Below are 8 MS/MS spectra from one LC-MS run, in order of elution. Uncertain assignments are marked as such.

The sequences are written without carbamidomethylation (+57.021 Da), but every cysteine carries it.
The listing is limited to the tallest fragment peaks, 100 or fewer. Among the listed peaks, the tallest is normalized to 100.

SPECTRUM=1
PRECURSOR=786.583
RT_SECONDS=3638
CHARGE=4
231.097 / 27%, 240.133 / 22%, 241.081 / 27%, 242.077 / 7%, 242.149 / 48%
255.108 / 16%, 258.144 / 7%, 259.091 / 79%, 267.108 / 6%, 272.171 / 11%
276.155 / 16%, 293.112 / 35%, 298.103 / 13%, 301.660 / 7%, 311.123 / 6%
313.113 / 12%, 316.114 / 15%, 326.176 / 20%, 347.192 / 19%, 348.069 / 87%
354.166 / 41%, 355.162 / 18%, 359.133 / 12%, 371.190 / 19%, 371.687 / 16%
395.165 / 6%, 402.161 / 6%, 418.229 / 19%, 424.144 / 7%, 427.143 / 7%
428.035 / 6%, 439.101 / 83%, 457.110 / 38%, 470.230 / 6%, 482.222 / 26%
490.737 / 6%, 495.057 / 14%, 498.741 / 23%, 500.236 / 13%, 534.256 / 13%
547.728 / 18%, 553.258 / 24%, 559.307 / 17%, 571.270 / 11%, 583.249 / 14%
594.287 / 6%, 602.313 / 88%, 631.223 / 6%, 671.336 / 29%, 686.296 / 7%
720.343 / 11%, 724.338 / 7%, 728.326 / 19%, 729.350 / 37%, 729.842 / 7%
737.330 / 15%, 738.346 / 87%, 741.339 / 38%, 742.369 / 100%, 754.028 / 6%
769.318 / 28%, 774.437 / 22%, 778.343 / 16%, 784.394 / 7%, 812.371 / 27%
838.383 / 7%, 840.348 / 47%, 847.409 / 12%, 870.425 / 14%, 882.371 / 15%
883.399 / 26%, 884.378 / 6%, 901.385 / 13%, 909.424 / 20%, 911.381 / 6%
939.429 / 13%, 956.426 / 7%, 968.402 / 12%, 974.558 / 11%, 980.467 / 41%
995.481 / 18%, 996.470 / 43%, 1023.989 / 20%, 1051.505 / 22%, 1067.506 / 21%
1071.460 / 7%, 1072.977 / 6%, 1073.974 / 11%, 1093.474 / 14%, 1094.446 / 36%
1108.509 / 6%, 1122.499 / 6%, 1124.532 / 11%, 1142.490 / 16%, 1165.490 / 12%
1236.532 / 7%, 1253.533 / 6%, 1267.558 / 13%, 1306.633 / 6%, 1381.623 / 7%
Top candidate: EELQANGSAPAADKEEPAAAGS(ph)GAAS(ph)PSAAEK as its M+1 isotope
Confidence: 85%
Marked peaks: 231.10 -> a2 | 240.13 -> int. APA | 241.08 -> b2-H2O | 242.15 -> int. LQ | 258.14 -> y2-H2O | 259.09 -> b2 | 276.16 -> y2 | 301.66 -> y6++ | 347.19 -> y3 | 354.17 -> b3-H2O | 355.16 -> int. PAAD | 371.19 -> int. ELQ | 371.69 -> y8-H3PO4++ | 418.23 -> y4 | 482.22 -> b4-H2O | 500.24 -> b4 | 547.73 -> y12-H3PO4++ | 553.26 -> b5-H2O | 571.27 -> b5 | 583.25 -> y13-H3PO4++ | 602.31 -> y6 | 671.34 -> y7-H3PO4 | 742.37 -> y8-H3PO4 | 769.32 -> y7 | 840.35 -> y8 | 870.43 -> y10-H3PO4 | 911.38 -> y9 | 968.40 -> y10 | 1072.98 -> y23-H3PO4++ | 1094.45 -> y12-H3PO4 | 1108.51 -> y24-H3PO4++ | 1122.50 -> b12-NH3 | 1165.49 -> y13-H3PO4 | 1236.53 -> b13-H2O

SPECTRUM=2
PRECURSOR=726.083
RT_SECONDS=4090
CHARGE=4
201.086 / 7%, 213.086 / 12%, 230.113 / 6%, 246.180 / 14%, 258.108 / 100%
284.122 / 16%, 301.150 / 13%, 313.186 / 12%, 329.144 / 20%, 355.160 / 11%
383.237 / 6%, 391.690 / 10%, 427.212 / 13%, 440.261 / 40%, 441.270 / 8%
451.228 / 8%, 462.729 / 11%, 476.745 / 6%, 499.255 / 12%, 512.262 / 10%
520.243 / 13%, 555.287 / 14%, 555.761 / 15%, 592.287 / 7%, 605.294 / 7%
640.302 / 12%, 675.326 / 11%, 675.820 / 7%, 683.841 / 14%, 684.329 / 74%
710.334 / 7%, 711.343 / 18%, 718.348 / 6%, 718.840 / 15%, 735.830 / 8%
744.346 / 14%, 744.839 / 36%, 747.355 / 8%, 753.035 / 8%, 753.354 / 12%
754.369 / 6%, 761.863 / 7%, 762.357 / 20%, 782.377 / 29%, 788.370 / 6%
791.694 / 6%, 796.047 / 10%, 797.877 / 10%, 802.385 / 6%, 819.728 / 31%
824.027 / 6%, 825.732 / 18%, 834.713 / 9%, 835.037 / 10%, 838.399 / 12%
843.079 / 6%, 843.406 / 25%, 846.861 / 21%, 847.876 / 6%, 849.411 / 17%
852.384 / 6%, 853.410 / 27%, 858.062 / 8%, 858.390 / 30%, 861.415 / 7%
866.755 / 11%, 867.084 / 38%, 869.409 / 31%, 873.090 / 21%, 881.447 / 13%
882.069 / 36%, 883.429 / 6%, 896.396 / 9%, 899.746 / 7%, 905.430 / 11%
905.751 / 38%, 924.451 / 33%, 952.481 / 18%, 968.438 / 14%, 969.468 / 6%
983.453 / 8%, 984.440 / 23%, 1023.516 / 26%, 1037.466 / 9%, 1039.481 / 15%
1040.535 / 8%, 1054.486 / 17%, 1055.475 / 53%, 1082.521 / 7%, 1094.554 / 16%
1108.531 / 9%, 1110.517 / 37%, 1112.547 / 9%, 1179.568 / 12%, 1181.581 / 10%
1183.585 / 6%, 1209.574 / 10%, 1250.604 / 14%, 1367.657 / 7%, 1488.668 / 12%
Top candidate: GEAAAERPGEAAVASSPS(ph)KANGQEN(deam)GHVK as its M+1 isotope
Confidence: 90%
Marked peaks: 230.11 -> a3 | 246.18 -> y2 | 258.11 -> b3 | 284.12 -> int. PGE | 301.15 -> a4 | 313.19 -> int. AAVA | 329.14 -> b4 | 355.16 -> int. PGEA | 383.24 -> y3 | 391.69 -> b8++ | 440.26 -> y4 | 520.24 -> b11++ | 555.29 -> y5 | 555.76 -> b12++ | 605.29 -> b13++ | 675.33 -> b15-H2O++ | 675.82 -> b15-NH3++ | 684.33 -> y6 | 718.35 -> y14-H3PO4++ | 718.84 -> b16-H2O++ | 761.86 -> y15-H3PO4++ | 782.38 -> b8 | 852.38 -> y8-NH3 | 858.06 -> y25+++ | 858.39 -> y25+++ isotope | 869.41 -> y8 | 905.43 -> y27+++ | 968.44 -> b10 | 983.45 -> y9 | 1037.47 -> y10-NH3 | 1039.48 -> b11 | 1054.49 -> y10 | 1082.52 -> a12 | 1110.52 -> b12 | 1181.58 -> a13 | 1209.57 -> b13 | 1367.66 -> b15

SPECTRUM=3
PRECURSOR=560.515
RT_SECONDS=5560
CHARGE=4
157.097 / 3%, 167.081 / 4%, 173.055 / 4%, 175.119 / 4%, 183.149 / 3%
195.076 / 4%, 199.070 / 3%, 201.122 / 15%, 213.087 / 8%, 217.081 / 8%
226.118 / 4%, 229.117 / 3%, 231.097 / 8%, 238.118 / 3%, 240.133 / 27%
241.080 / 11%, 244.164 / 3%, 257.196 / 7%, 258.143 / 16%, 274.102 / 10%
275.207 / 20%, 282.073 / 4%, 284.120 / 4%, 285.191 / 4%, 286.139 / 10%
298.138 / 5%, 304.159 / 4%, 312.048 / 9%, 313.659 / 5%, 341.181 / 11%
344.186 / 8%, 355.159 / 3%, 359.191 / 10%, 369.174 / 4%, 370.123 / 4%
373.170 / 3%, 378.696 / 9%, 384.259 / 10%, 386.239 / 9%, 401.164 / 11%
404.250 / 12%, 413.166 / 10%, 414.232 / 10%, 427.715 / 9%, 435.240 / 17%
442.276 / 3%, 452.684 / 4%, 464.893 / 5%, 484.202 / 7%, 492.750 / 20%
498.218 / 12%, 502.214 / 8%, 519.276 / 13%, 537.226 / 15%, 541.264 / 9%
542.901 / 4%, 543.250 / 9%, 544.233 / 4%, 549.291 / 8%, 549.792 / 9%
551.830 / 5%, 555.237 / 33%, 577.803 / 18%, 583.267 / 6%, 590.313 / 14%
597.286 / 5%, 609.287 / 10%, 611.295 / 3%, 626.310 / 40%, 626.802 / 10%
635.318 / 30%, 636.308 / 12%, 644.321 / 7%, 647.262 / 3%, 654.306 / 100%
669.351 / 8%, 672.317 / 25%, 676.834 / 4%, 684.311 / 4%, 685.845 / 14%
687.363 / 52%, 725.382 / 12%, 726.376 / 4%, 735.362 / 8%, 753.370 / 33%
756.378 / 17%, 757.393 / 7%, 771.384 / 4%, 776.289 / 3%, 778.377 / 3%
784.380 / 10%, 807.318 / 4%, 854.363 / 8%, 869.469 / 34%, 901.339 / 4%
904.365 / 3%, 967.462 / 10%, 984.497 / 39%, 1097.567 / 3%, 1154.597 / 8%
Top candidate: EEEKGVVTN(deam)GLDLS(ph)PADEKK
Confidence: 90%
Marked peaks: 157.10 -> int. GV | 173.06 -> int. N(deam)G | 199.07 -> int. TN(deam)-H2O | 201.12 -> int. VT | 217.08 -> int. TN(deam) | 229.12 -> int. LD | 231.10 -> a2 | 240.13 -> int. EK-H2O | 241.08 -> b2-H2O | 257.20 -> y2-H2O | 258.14 -> int. EK | 274.10 -> int. TN(deam)G | 275.21 -> y2 | 285.19 -> int. KGV | 286.14 -> int. N(deam)GL | 344.19 -> y6++ | 355.16 -> int. DEK-H2O | 370.12 -> b3-H2O | 373.17 -> int. DEK | 378.70 -> y7-H3PO4++ | 384.26 -> int. KGVV | 386.24 -> y3-H2O | 401.16 -> int. N(deam)GLD | 404.25 -> y3 | 413.17 -> int. PADE | 414.23 -> int. EKGV | 427.72 -> b8-H2O++ | 435.24 -> y8-H3PO4++ | 492.75 -> y9-H3PO4++ | 498.22 -> b4-H2O | 519.28 -> y4 | 541.26 -> int. PADEK | 549.29 -> y10-H3PO4++ | 549.79 -> y10-H3PO4++ isotope | 555.24 -> b5-H2O | 577.80 -> y11-H3PO4++ | 590.31 -> y5 | 626.80 -> y11++ | 635.32 -> y12-H3PO4++ | 644.32 -> a6 | 654.31 -> b6-H2O | 669.35 -> y6-H2O | 672.32 -> b6 | 684.31 -> y12++ | 685.85 -> y13-H3PO4++ | 687.36 -> y6 | 753.37 -> b7-H2O | 756.38 -> y7-H3PO4 | 771.38 -> b7 | 854.36 -> y7 | 869.47 -> y8-H3PO4 | 967.46 -> y8 | 984.50 -> y9-H3PO4 | 1097.57 -> y10-H3PO4 | 1154.60 -> y11-H3PO4

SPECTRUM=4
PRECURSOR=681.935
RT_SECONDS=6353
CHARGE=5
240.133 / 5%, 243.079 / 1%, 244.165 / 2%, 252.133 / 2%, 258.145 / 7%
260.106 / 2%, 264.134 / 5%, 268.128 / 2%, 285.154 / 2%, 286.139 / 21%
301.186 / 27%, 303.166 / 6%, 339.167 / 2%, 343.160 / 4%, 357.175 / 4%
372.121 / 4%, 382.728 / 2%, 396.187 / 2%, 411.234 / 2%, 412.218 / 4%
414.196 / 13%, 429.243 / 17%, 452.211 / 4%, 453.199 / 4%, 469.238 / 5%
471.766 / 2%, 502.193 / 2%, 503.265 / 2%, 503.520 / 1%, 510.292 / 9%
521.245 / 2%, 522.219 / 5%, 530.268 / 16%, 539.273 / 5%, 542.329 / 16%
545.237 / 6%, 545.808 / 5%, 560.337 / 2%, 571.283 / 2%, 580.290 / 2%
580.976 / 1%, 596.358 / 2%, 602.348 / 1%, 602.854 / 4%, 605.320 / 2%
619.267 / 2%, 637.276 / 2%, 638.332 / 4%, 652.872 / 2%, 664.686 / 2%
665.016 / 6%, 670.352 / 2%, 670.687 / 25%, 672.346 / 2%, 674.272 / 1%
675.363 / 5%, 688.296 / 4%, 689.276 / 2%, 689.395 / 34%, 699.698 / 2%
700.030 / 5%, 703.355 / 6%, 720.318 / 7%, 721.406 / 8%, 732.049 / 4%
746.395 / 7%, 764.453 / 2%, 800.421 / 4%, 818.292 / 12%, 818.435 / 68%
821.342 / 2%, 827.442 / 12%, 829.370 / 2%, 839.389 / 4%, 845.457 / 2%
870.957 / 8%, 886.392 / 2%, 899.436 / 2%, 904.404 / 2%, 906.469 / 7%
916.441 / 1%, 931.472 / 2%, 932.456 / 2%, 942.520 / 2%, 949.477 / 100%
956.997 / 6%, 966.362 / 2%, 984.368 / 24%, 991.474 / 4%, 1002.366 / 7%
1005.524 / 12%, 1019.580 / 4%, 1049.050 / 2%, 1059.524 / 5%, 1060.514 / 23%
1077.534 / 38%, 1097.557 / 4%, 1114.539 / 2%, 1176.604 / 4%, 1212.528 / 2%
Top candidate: TPSPPEEPS(ph)PLPSPTASPN(deam)HTLAPASPAPARPR
Confidence: 90%
Marked peaks: 240.13 -> int. APA | 258.15 -> a3 | 268.13 -> b3-H2O | 286.14 -> b3 | 357.18 -> int. SPTA | 382.73 -> y7++ | 453.20 -> int. PPEE | 510.29 -> y10++ | 545.81 -> y11++ | 580.98 -> y17+++ | 596.36 -> y5 | 602.35 -> y12++ | 637.28 -> int. PSPPEE | 638.33 -> y19+++ | 652.87 -> y13++ | 670.69 -> y20+++ | 699.70 -> y21+++ | 700.03 -> y21+++ isotope | 720.32 -> b7-H2O | 721.41 -> y14++ | 732.05 -> y22+++ | 764.45 -> y7 | 818.44 -> y16-H2O++ | 827.44 -> y16++ | 870.96 -> y17++ | 904.40 -> b9-H3PO4 | 906.47 -> y18++ | 957.00 -> y19++ | 984.37 -> b9-H2O | 1002.37 -> b9 | 1005.52 -> y20++ | 1019.58 -> y10 | 1049.05 -> y21++ | 1097.56 -> y22++ | 1114.54 -> b11-H3PO4 | 1212.53 -> b11

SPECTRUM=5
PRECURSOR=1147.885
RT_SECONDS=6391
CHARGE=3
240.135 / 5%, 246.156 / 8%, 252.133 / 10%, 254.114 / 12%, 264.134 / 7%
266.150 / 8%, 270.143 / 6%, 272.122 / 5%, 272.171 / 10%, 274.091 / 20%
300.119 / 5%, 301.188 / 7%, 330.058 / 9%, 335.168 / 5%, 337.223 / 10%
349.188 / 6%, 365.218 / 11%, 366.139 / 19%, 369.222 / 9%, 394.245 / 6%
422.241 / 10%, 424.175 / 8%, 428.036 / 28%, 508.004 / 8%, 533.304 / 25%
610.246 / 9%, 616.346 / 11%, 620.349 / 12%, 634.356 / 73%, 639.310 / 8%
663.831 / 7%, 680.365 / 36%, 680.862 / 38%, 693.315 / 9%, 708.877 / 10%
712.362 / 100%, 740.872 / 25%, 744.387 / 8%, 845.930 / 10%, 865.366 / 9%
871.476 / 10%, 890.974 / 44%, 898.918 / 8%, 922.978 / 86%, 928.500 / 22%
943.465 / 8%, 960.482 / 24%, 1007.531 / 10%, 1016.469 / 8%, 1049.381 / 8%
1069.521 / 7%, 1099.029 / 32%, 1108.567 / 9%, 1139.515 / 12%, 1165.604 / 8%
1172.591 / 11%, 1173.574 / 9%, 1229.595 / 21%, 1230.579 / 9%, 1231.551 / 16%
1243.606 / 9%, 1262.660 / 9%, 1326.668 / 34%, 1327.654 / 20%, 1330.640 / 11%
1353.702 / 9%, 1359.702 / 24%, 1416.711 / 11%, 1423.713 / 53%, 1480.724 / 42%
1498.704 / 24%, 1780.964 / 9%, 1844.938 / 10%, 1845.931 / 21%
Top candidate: VVS(ph)PPATPDNPADSPAPGPLGPPGPM(ox)GPPGPPGPPR as its M+1 isotope
Confidence: 85%
Also possible: VVS(ph)PPATPDNPADSPAPGPLGPPGP(ox)MGPPGPPGPPR as its M+1 isotope (10%)
The site of the modification is ambiguous.
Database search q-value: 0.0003
Marked peaks (first sequence): 252.13 -> int. PGP | 266.15 -> int. PPA | 270.14 -> int. PAT | 272.17 -> y2 | 300.12 -> int. DSP | 349.19 -> int. PPGP | 365.22 -> b4-H3PO4 | 366.14 -> b3 | 369.22 -> y3 | 422.24 -> int. PGPLG | 533.30 -> b6-H3PO4 | 610.25 -> int. PDNPAD | 620.35 -> y6 | 634.36 -> b7-H3PO4 | 663.83 -> y14++ | 680.37 -> y15-CH4SO++ | 680.86 -> y15-CH4SO++ isotope | 712.36 -> y15++ | 740.87 -> y16++ | 845.93 -> y18++ | 871.48 -> y9 | 890.97 -> y20-CH4SO++ | 922.98 -> y20++ | 928.50 -> y10 | 960.48 -> b10-H3PO4 | 1099.03 -> y24-H2O++ | 1165.60 -> y13-CH4SO | 1172.59 -> y12 | 1229.60 -> y13 | 1243.61 -> b13-H3PO4 | 1262.66 -> y14-CH4SO | 1326.67 -> y14 | 1330.64 -> b14-H3PO4 | 1423.71 -> y15 | 1480.72 -> y16 | 1498.70 -> b16-H3PO4 | 1844.94 -> y20 | 1845.93 -> y20 isotope

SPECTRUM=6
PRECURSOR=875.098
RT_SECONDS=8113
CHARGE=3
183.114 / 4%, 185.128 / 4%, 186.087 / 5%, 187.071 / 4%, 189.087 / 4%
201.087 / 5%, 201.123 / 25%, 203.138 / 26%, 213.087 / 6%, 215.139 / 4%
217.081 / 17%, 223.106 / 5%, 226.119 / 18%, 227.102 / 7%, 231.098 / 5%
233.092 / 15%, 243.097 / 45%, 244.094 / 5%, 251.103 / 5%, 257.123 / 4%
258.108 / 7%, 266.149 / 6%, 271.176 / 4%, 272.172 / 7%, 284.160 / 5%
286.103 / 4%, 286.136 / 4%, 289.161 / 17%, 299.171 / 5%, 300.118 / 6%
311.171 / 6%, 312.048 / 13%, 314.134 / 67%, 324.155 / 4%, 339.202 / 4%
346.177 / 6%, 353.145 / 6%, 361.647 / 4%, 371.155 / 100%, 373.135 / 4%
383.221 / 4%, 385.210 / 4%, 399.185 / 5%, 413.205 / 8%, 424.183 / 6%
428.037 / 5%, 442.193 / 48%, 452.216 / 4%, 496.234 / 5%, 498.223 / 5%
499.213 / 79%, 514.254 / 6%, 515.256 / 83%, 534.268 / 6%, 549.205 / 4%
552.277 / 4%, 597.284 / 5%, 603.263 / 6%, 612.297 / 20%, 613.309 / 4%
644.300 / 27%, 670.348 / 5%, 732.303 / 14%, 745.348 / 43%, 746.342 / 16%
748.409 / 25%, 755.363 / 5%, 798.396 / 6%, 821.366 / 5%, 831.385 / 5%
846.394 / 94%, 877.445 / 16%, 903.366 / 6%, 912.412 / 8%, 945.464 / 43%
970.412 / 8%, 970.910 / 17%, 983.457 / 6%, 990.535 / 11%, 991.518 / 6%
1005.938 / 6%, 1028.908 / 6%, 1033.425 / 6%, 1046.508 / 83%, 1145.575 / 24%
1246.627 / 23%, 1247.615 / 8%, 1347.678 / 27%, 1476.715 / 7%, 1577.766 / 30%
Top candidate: AEAGAGGLSETVTETTVTVTTEPENR as its M+3 isotope
Confidence: 99%
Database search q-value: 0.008
Marked peaks: 186.09 -> int. GAG | 201.09 -> b2 | 257.12 -> int. AGAG | 258.11 -> int. EAG | 289.16 -> y2 | 299.17 -> int. AGGL | 515.26 -> y4 | 644.30 -> y5 | 745.35 -> y6 | 846.39 -> y7 | 945.46 -> y8 | 1046.51 -> y9 | 1145.58 -> y10 | 1246.63 -> y11 | 1347.68 -> y12 | 1476.72 -> y13 | 1577.77 -> y14

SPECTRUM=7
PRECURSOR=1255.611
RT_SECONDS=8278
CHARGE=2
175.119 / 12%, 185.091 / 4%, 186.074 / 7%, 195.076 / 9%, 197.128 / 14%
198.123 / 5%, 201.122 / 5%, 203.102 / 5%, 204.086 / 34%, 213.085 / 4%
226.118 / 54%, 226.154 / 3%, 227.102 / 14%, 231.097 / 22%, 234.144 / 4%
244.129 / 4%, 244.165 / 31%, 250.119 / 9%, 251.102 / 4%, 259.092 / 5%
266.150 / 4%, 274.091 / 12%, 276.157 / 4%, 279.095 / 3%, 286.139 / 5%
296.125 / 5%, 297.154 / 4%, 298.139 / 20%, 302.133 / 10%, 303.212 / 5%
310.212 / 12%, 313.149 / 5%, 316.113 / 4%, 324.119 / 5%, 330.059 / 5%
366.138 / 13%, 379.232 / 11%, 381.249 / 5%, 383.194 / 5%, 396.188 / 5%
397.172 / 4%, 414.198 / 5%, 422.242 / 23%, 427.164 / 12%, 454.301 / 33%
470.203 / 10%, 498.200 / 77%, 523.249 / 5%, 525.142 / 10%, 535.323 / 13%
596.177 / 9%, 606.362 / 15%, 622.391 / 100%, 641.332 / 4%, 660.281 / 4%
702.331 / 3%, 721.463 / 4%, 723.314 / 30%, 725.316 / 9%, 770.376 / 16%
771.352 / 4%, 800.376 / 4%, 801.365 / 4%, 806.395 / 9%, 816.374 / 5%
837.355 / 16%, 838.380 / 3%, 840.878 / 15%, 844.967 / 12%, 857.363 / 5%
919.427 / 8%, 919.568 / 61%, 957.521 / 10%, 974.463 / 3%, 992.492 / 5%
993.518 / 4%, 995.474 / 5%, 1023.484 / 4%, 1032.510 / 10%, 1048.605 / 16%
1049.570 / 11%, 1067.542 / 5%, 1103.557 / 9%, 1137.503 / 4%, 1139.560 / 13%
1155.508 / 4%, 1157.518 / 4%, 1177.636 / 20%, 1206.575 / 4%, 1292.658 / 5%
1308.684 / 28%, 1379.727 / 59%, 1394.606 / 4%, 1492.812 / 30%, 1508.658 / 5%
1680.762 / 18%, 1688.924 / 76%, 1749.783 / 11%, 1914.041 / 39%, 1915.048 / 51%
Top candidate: MS(ph)PEAPQPVIAMEEPTVPAPLPK as its M+1 isotope
Confidence: 99%
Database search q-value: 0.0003
Marked peaks: 197.13 -> int. PV | 198.12 -> int. PQ-CO | 201.12 -> int. TV | 226.12 -> int. PQ | 226.15 -> y2-H2O | 227.10 -> int. PE | 231.10 -> int. EE-CO | 244.17 -> y2 | 259.09 -> int. EE | 266.15 -> int. PAP | 297.15 -> int. APQ | 298.14 -> int. PEA | 310.21 -> int. PVI | 379.23 -> int. PAPL | 381.25 -> int. PVIA | 422.24 -> int. PQPV | 427.16 -> b4-H3PO4 | 454.30 -> y4 | 498.20 -> b5-H3PO4 | 523.25 -> int. PEAPQ | 525.14 -> b4 | 535.32 -> int. PQPVI | 596.18 -> b5 | 606.36 -> int. PQPVIA | 622.39 -> y6 | 641.33 -> int. PVIAME | 721.46 -> y7 | 723.31 -> b7-H3PO4 | 844.97 -> y16++ | 919.43 -> b9-H3PO4 | 919.57 -> y9 | 957.52 -> y18++ | 1032.51 -> b10-H3PO4 | 1048.61 -> y10 | 1103.56 -> b11-H3PO4 | 1177.64 -> y11 | 1308.68 -> y12 | 1379.73 -> y13 | 1492.81 -> y14 | 1688.92 -> y16 | 1914.04 -> y18 | 1915.05 -> y18 isotope

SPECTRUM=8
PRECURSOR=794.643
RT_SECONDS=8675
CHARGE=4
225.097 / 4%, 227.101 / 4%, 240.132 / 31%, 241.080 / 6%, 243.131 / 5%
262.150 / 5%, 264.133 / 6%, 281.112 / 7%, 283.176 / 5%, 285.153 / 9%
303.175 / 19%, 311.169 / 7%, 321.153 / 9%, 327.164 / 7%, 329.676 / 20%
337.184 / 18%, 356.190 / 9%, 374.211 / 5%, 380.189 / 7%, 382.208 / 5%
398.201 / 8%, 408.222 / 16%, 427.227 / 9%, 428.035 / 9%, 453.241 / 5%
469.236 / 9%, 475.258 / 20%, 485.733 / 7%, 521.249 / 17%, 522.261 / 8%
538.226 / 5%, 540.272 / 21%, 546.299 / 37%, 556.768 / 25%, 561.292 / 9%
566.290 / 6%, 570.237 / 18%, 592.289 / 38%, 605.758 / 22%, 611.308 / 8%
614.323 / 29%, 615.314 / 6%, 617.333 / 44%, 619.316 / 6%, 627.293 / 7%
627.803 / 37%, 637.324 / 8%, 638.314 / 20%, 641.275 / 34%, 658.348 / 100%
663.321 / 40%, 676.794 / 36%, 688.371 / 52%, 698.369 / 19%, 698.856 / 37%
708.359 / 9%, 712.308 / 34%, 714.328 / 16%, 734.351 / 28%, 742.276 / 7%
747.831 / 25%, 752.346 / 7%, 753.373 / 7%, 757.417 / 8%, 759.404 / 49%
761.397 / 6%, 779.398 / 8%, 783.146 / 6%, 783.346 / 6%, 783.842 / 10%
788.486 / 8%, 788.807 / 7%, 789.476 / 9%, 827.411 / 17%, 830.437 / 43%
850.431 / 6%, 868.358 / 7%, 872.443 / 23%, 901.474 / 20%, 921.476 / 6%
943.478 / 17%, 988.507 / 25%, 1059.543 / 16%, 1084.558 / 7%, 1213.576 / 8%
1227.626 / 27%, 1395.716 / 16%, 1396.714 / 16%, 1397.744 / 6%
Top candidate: S(ph)PPGPPEPSAAAAAAAAAAAAPAPAASAAAAAATAGAR as its M+2 isotope
Confidence: 80%
Also possible: SPPGPPEPS(ph)AAAAAAAAAAAAPAPAASAAAAAATAGAR as its M+2 isotope (5%)
The site of the modification is ambiguous.
Marked peaks (first sequence): 240.13 -> int. AAP | 264.13 -> b3-H3PO4 | 285.15 -> int. AAAA | 303.18 -> y3 | 311.17 -> int. AAAP | 321.15 -> b4-H3PO4 | 327.16 -> int. PSAA | 337.18 -> int. APAP | 374.21 -> y4 | 398.20 -> int. PSAAA | 408.22 -> int. PAPAA | 469.24 -> int. PSAAAA | 475.26 -> y5 | 546.30 -> y6 | 614.32 -> y15++ | 617.33 -> y7 | 688.37 -> y8 | 698.37 -> y17++ | 742.28 -> b7 | 759.40 -> y9 | 830.44 -> y10 | 901.47 -> y11 | 988.51 -> y12 | 1059.54 -> y13 | 1227.63 -> y15 | 1395.72 -> y17 | 1396.71 -> y17 isotope

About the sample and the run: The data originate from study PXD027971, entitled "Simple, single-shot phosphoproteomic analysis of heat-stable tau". Organisms in this study: Macaca mulatta and Rattus norvegicus. Conditions of this sample: material: dorsolateral prefrontal cortex; time: 15.5 years of age; age group: young; extract: heat-stable fraction, TiO2 phosphopeptide enrichment. enzyme=trypsin. Instrument of acquisition: Q Exactive.